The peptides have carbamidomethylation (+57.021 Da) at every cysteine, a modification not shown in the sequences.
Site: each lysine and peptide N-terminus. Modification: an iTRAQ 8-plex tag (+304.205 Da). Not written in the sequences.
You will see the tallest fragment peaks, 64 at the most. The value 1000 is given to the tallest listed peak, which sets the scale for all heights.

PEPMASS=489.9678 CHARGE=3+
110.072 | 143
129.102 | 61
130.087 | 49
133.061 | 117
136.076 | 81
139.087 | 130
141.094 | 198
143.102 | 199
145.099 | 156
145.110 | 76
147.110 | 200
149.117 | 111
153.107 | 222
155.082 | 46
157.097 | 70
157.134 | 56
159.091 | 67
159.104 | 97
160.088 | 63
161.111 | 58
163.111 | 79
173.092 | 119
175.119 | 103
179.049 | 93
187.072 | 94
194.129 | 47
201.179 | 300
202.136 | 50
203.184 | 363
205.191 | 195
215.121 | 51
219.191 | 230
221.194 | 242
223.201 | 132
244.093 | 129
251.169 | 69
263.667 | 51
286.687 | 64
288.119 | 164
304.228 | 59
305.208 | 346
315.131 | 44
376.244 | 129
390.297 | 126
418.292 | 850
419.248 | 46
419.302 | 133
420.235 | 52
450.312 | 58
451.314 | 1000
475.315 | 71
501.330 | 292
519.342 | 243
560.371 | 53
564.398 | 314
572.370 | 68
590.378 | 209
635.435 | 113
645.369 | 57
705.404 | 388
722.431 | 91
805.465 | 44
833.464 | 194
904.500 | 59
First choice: ITADQALK
P(correct): 99%
Modifications: only the fixed ones
Calculated monoisotopic mass: 1466.8918 Da
Observed mass: 1466.882 Da
Residues whose order the peaks leave open: none
Assigned peaks:
y1: 451.314
y2: 564.398
y3: 635.435
b1: 418.292
b2: 519.342
b3: 590.378
b4: 705.404
b5: 833.464
b6: 904.500
b2-H2O: 501.330
b3-H2O: 572.370
a1: 390.297
a5: 805.465
int. TAD: 288.119

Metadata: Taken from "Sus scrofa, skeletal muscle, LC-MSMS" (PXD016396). Species of origin: Sus scrofa domesticus. Sample details: run type: fraction series; strain: Duroc x Landrace x Large White crossbred; material: longissimus dorsi skeletal muscle; multiplexed diets: control (1.31% lysine), lysine deficiency (0.83% lysine), lysine rescue, pooled reference; fraction: 12. Protein cleavage by trypsin. The spectra come from Orbitrap Fusion, and fragmentation was by HCD.